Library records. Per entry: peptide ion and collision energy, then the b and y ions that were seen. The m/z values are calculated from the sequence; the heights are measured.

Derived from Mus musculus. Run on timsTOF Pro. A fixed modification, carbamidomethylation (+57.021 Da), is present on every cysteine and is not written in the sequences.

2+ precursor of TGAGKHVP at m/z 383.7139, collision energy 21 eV
moz=415.230, intensity=38, ann=b5; moz=480.293, intensity=41, ann=y4; moz=537.314, intensity=52, ann=y5; moz=552.289, intensity=66, ann=b6; moz=608.352, intensity=44, ann=y6; moz=651.357, intensity=100, ann=b7; moz=665.373, intensity=24, ann=y7

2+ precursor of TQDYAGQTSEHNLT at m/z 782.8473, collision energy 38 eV
moz=345.140, intensity=78, ann=b3; moz=508.204, intensity=39, ann=b4; moz=636.262, intensity=33, ann=b6; moz=700.326, intensity=83, ann=y6; moz=764.321, intensity=100, ann=b7; moz=801.374, intensity=53, ann=y7; moz=929.432, intensity=48, ann=y8; moz=986.454, intensity=83, ann=y9
moz=1057.491, intensity=36, ann=y10; moz=1081.443, intensity=59, ann=b10

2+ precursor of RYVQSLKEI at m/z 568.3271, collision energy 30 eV
moz=320.172, intensity=36, ann=b2; moz=389.239, intensity=20, ann=y3; moz=419.240, intensity=26, ann=b3; moz=502.324, intensity=20, ann=y4; moz=547.299, intensity=37, ann=b4; moz=589.356, intensity=30, ann=y5; moz=634.331, intensity=62, ann=b5; moz=717.414, intensity=26, ann=y6
moz=747.415, intensity=100, ann=b6; moz=875.510, intensity=31, ann=b7; moz=1004.552, intensity=10, ann=b8

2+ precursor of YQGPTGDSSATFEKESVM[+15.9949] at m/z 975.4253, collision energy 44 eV
moz=349.151, intensity=23, ann=b3; moz=481.196, intensity=28, ann=y4; moz=547.251, intensity=100, ann=b5; moz=604.273, intensity=59, ann=b6; moz=609.291, intensity=67, ann=y5; moz=719.299, intensity=46, ann=b7; moz=738.334, intensity=91, ann=y6; moz=885.402, intensity=78, ann=y7
moz=893.364, intensity=78, ann=b9; moz=964.401, intensity=11, ann=b10; moz=986.450, intensity=38, ann=y8; moz=1057.487, intensity=68, ann=y9; moz=1065.448, intensity=33, ann=b11

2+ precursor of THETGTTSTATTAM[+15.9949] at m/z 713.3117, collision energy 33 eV
moz=338.138, intensity=62, ann=y3; moz=439.186, intensity=77, ann=y4; moz=469.204, intensity=31, ann=b4; moz=510.223, intensity=78, ann=y5; moz=526.226, intensity=61, ann=b5; moz=611.271, intensity=55, ann=y6; moz=627.273, intensity=69, ann=b6; moz=698.303, intensity=21, ann=y7
moz=728.321, intensity=24, ann=b7; moz=799.350, intensity=59, ann=y8; moz=815.353, intensity=31, ann=b8; moz=916.401, intensity=72, ann=b9; moz=957.419, intensity=74, ann=y10; moz=987.438, intensity=100, ann=b10; moz=1058.467, intensity=47, ann=y11; moz=1088.485, intensity=75, ann=b11

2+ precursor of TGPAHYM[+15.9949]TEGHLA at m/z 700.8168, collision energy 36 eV
moz=397.219, intensity=39, ann=y4; moz=464.225, intensity=70, ann=b5; moz=526.262, intensity=100, ann=y5; moz=627.289, intensity=48, ann=b6; moz=627.310, intensity=37, ann=y6; moz=774.324, intensity=29, ann=b7; moz=774.345, intensity=48, ann=y7; moz=875.372, intensity=37, ann=b8
moz=937.408, intensity=57, ann=y8; moz=1004.414, intensity=11, ann=b9; moz=1061.436, intensity=7, ann=b10; moz=1074.467, intensity=17, ann=y9

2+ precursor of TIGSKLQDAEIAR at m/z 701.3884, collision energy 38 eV
moz=359.193, intensity=39, ann=b4; moz=359.240, intensity=22, ann=y3; moz=487.287, intensity=35, ann=b5; moz=488.283, intensity=17, ann=y4; moz=559.320, intensity=73, ann=y5; moz=600.372, intensity=38, ann=b6; moz=674.347, intensity=45, ann=y6; moz=728.430, intensity=32, ann=b7
moz=802.405, intensity=100, ann=y7; moz=843.457, intensity=33, ann=b8; moz=915.489, intensity=85, ann=y8; moz=1043.537, intensity=45, ann=b10; moz=1043.584, intensity=30, ann=y9

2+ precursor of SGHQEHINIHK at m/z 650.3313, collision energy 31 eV
moz=397.256, intensity=98, ann=y3; moz=410.178, intensity=89, ann=b4; moz=624.383, intensity=31, ann=y5; moz=761.442, intensity=57, ann=y6; moz=789.364, intensity=86, ann=b7; moz=890.484, intensity=68, ann=y7; moz=903.407, intensity=100, ann=b8; moz=1016.491, intensity=52, ann=b9

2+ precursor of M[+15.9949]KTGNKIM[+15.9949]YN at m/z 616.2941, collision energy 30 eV
moz=296.124, intensity=75, ann=y2; moz=377.185, intensity=100, ann=b3; moz=443.159, intensity=79, ann=y3; moz=556.244, intensity=63, ann=y4; moz=676.345, intensity=55, ann=b6; moz=684.339, intensity=30, ann=y5; moz=789.429, intensity=35, ann=b7; moz=798.381, intensity=28, ann=y6
moz=855.403, intensity=20, ann=y7; moz=936.464, intensity=41, ann=b8; moz=956.451, intensity=42, ann=y8

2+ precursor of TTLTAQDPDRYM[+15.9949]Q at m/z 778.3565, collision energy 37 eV
moz=316.187, intensity=75, ann=b3; moz=417.234, intensity=82, ann=b4; moz=488.271, intensity=62, ann=b5; moz=613.276, intensity=100, ann=y4; moz=616.330, intensity=68, ann=b6; moz=731.357, intensity=49, ann=b7; moz=825.356, intensity=79, ann=y6; moz=940.383, intensity=78, ann=y7
moz=1068.442, intensity=69, ann=y8; moz=1099.538, intensity=47, ann=b10

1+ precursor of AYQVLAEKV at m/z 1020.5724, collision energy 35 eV
moz=363.166, intensity=74, ann=b3; moz=375.224, intensity=62, ann=y3; moz=462.235, intensity=58, ann=b4; moz=559.345, intensity=93, ann=y5; moz=575.319, intensity=95, ann=b5; moz=646.356, intensity=30, ann=b6; moz=658.413, intensity=81, ann=y6; moz=775.398, intensity=100, ann=b7
moz=786.472, intensity=59, ann=y7; moz=903.493, intensity=63, ann=b8

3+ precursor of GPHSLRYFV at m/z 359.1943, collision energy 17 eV
moz=324.682, intensity=48, ann=b6^2; moz=379.172, intensity=20, ann=b4; moz=406.214, intensity=37, ann=b7^2; moz=461.251, intensity=11, ann=y7^2; moz=479.748, intensity=100, ann=b8^2; moz=509.777, intensity=23, ann=y8^2; moz=584.319, intensity=23, ann=y4; moz=648.358, intensity=14, ann=b6
moz=697.403, intensity=25, ann=y5; moz=811.421, intensity=33, ann=b7

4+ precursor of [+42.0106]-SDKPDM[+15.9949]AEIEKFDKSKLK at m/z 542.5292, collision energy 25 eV
moz=359.727, intensity=54, ann=y6^2; moz=366.647, intensity=63, ann=b6^2; moz=402.166, intensity=72, ann=b7^2; moz=433.261, intensity=74, ann=y7^2; moz=470.225, intensity=16, ann=b4; moz=475.324, intensity=46, ann=y4; moz=497.308, intensity=73, ann=y8^2; moz=561.830, intensity=40, ann=y9^2
moz=585.251, intensity=90, ann=b5; moz=603.419, intensity=24, ann=y5; moz=618.372, intensity=100, ann=y10^2; moz=682.893, intensity=38, ann=y11^2; moz=718.411, intensity=67, ann=y12^2; moz=718.446, intensity=23, ann=y6; moz=732.287, intensity=28, ann=b6; moz=782.845, intensity=37, ann=b13^2
moz=803.324, intensity=33, ann=b7; moz=865.514, intensity=27, ann=y7; moz=897.969, intensity=72, ann=y15^2; moz=932.367, intensity=44, ann=b8; moz=993.609, intensity=22, ann=y8